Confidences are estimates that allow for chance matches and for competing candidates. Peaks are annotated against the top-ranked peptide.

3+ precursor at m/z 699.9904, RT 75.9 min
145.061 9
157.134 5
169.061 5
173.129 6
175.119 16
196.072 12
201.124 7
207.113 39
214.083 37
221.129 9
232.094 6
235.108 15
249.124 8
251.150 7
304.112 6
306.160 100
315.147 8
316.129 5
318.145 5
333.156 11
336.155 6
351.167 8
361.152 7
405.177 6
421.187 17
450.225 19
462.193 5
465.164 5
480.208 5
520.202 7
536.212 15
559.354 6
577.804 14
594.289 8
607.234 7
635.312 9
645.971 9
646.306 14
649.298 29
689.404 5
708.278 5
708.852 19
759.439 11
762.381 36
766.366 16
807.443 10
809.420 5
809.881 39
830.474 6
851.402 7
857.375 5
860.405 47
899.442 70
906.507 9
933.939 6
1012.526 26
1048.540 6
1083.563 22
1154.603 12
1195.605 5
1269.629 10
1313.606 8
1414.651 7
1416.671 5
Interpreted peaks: y1 175.119; y2 306.160; y3 421.187; y4 536.212; y5 649.298; y6 762.381; y7 899.442; y7^2 450.225; y8 1012.526; y9 1083.563; y10 1154.603; y10^2 577.804; y11 1269.629; y11^2 635.312; y12^2 708.852; y13^2 766.366; y14^2 809.881; y15^2 860.405; y16^2 933.939; b2 145.061; b3 232.094; b5 480.208; y15-H2O^2 851.402; b3-H2O 214.083; b4-H2O 361.152; internal SF-CO 207.113; internal FT-CO 221.129; internal SF 235.108; internal FT 249.124; internal IH 251.150; internal TSD 304.112; internal SFT-H2O 318.145; internal SFT 336.155; internal FDAA 405.177; internal SDFD 465.164
Possible sequences:
1. GSSFTSDFDAAIHLIDDMR (99%)
Modified residues: none | Calculated monoisotopic mass: 2096.9473 Da | Cleavages seen: 17 of 18 | From protein: Enterotoxin (GPY51_08870, A0A6L9JMG7) | Residues: 387-405 | Organism: Photorhabdus laumondii | Order not fixed by the main ion series: G1-S2

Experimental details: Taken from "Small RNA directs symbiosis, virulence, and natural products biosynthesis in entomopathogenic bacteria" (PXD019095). The biological material was derived from Photorhabdus laumondii. Peptides were generated by digestion with trypsin. Measurements were performed with Q Exactive as the instrument.